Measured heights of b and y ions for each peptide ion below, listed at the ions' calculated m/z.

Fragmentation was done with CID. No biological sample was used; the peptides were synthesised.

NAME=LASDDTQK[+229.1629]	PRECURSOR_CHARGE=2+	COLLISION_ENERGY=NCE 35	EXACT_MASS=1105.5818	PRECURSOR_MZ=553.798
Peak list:
(185.128 11) [b2]; (272.160 10) [b3]
(360.708 4) [y4++]; (376.276 100) [y1]
(387.187 11) [b4]; (418.222 3) [y5++]
(461.738 89) [y6++]; (497.256 22) [y7++]
(502.214 29) [b5]; (504.334 78) [y2]
(603.262 16) [b6]; (605.382 54) [y3]
(720.409 32) [y4]; (731.321 21) [b7]
(835.436 22) [y5]; (922.468 34) [y6]
(993.505 2) [y7]
END

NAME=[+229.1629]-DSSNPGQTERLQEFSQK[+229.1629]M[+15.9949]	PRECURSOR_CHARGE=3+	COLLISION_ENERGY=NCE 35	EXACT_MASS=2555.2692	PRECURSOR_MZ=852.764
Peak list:
(345.197 10) [b1]; (432.229 3) [b2]
(519.261 3) [b3]; (633.304 23) [b4]
(651.370 8) [y3]; (706.382 5) [y9++]
(707.860 3) [b11++]; (738.402 5) [y4]
(770.903 10) [y10++]; (771.889 5) [b12++]
(787.378 3) [b6]; (821.427 100) [y11++]
(836.410 13) [b13++]; (885.470 8) [y5]
(909.945 5) [b14++]; (915.437 8) [b7]
(953.461 8) [b15++]; (962.493 8) [y14++]
(1014.513 3) [y6]; (1016.485 8) [b8]
(1017.490 10) [b16++]; (1063.031 3) [y16++]
(1106.547 8) [y17++]; (1145.527 10) [b9]
END

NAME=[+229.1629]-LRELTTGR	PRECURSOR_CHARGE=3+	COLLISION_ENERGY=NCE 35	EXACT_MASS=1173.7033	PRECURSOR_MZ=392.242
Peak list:
(116.574 2) [y2++]; (175.119 26) [y1]
(217.622 7) [y4++]; (232.140 14) [y2]
(250.181 45) [b2++]; (274.164 2) [y5++]
(314.703 47) [b3++]; (333.188 47) [y3]
(338.685 2) [y6++]; (343.254 22) [b1]
(371.245 29) [b4++]; (416.735 10) [y7++]
(421.768 10) [b5++]; (434.236 86) [y4]
(472.292 24) [b6++]; (499.355 3) [b2]
(500.803 100) [b7++]; (547.320 34) [y5]
(676.362 17) [y6]
END

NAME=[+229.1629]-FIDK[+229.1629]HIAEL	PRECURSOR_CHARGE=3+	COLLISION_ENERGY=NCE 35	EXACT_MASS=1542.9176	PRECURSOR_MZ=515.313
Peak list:
(332.182 6) [y3]; (445.266 3) [y4]
(470.295 29) [y6++]; (481.807 17) [b4++]
(550.337 100) [b5++]; (605.350 20) [b3]
(606.879 40) [b6++]; (642.397 49) [b7++]
(706.919 11) [b8++]
END

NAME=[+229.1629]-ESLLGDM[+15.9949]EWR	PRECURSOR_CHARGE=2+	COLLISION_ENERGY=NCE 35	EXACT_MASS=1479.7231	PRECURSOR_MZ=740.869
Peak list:
(359.213 13) [b1]; (361.198 55) [y2]
(376.655 17) [y5++]; (446.245 7) [b2]
(490.241 3) [y3]; (518.250 2) [y8++]
(559.329 14) [b3]; (561.766 1) [y9++]
(637.276 51) [y4]; (672.413 25) [b4]
(729.434 5) [b5]; (752.303 1) [y5]
(809.325 12) [y6]; (844.461 100) [b6]
(922.409 7) [y7]; (991.497 5) [b7]
(1035.493 3) [y8]; (1120.539 43) [b8]
(1122.525 16) [y9]; (1306.619 7) [b9]
END

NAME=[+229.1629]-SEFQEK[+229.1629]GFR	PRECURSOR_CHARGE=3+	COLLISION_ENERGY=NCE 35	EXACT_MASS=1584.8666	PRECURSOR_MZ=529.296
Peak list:
(175.119 14) [y1]; (190.108 2) [y3++]
(317.202 7) [b1]; (322.187 3) [y2]
(368.737 62) [y4++]; (379.209 8) [y3]
(433.258 7) [y5++]; (446.245 45) [b2]
(497.288 10) [y6++]; (570.822 80) [y7++]
(593.313 21) [b3]; (604.340 60) [b6++]
(632.851 73) [b7++]; (635.343 14) [y8++]
(706.385 100) [b8++]; (721.372 14) [b4]
(736.467 4) [y4]; (850.414 24) [b5]
(865.509 2) [y5]
END

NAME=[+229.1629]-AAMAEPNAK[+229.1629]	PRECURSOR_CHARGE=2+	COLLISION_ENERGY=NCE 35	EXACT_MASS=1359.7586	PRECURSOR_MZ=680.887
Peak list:
(301.207 10) [b1]; (329.708 2) [y4++]
(372.244 11) [b2]; (376.276 24) [y1]
(447.313 6) [y2]; (503.285 16) [b3]
(530.787 5) [y8++]; (561.356 7) [y3]
(574.322 20) [b4]; (658.409 100) [y4]
(703.365 50) [b5]; (787.451 11) [y5]
(800.417 2) [b6]; (858.488 15) [y6]
(914.460 2) [b7]; (985.497 9) [b8]
(989.529 10) [y7]; (1060.566 14) [y8]
END

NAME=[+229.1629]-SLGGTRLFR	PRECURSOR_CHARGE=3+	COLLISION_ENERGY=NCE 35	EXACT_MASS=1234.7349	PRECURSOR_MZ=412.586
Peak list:
(175.119 22) [y1]; (218.139 2) [y3++]
(296.190 3) [y4++]; (317.202 13) [b1]
(322.187 24) [y2]; (346.714 3) [y5++]
(375.224 2) [y6++]; (401.243 100) [b6++]
(403.735 5) [y7++]; (430.286 20) [b2]
(435.271 40) [y3]; (457.785 23) [b7++]
(460.277 11) [y8++]; (487.308 26) [b3]
(531.319 92) [b8++]; (544.329 27) [b4]
(645.377 7) [b5]
END